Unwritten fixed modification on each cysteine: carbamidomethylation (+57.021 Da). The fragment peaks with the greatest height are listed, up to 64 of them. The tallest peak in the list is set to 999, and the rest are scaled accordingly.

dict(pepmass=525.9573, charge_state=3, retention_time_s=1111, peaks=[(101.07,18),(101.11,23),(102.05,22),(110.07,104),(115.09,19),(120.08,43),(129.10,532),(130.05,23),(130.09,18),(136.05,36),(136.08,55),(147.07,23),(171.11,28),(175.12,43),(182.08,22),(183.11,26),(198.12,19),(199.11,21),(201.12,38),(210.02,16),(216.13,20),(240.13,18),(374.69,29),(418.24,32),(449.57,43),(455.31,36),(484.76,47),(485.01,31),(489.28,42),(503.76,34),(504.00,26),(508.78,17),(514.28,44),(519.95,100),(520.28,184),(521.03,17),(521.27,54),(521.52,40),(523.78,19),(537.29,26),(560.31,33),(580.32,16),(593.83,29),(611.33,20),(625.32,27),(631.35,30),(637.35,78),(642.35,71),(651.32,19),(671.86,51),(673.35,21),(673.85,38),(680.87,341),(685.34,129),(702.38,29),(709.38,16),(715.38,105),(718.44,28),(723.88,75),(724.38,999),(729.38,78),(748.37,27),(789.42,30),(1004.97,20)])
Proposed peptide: KSSSIQRSAAAAAATR - confident, 99%
Error: +0.8 ppm | Species: Homo sapiens | Measured neutral mass: 1574.850 Da | Residues the ladder does not order: A13-T15
Explained peaks: 724.38 y15^2+; 680.87 y14^2+; 520.28 prec-NH3^3+; 715.38 y15-H2O^2+; 519.95 prec-H2O^3+; 637.35 y13^2+; 671.86 y14-H2O^2+; 175.12 y1; 489.28 y5; 201.12 int(SI); 560.31 y6; 418.24 y4; 631.35 b6; 789.42 y9; 593.83 y12^2+; 702.38 y8; 537.29 y11^2+; 183.11 int(SI-H2O); 101.11 a1; 199.11 b2-NH3; 216.13 b2; 198.12 b2-H2O; 101.07 Q immonium; 508.78 b10^2+

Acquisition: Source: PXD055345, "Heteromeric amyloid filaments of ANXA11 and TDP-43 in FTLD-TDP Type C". The analysed material came from Homo sapiens. Sample conditions: material: prefrontal cortex, sarkosyl-insoluble filament extract; clinical group: FTLD-TDP type C; extract: sarkosyl-insoluble, chymotrypsin digest; fraction: 3. Digest: chymotrypsin. Fragmentation was carried out by HCD, with Q Exactive Plus as the instrument.